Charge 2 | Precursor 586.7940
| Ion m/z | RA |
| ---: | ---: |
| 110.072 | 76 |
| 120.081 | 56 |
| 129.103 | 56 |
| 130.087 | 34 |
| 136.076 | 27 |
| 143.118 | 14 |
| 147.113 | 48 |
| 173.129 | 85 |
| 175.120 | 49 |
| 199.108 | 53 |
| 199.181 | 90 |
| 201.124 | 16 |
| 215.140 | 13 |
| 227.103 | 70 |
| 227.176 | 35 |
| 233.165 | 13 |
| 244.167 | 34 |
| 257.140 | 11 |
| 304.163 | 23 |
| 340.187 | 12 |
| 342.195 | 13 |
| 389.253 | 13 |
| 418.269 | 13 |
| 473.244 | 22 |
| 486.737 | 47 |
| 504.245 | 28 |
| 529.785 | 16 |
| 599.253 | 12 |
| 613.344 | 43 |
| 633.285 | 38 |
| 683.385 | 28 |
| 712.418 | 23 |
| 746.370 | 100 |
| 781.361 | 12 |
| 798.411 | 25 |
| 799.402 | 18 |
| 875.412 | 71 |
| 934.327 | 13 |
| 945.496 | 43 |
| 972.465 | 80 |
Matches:
1) SLPELEAEER - 0.99
Modified residues: none; Formula: C49H81N13O20; Monoisotopic mass: 1171.5721 Da; Precursor mass error: +1.2 ppm; Explained intensity: 37%; Backbone bonds with an ion: 7 of 9; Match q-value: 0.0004; Precursor neutral mass: 1171.573 Da; Order not shown by the fragments: S1-L2, A7-E8
Peaks accounted for: 746.370 -> y6; 173.129 -> a2; 972.465 -> y8; 875.412 -> y7; 175.120 -> y1; 486.737 -> y8++; 633.285 -> y5; 504.245 -> y4; 304.163 -> y2; 201.124 -> b2; 340.187 -> int LPE

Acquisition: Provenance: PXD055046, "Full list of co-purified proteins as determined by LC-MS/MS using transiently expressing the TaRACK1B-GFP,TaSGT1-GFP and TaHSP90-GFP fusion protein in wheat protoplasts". Biological source: Triticum aestivum. Digestion protease: trypsin. Precursor fragmentation: HCD.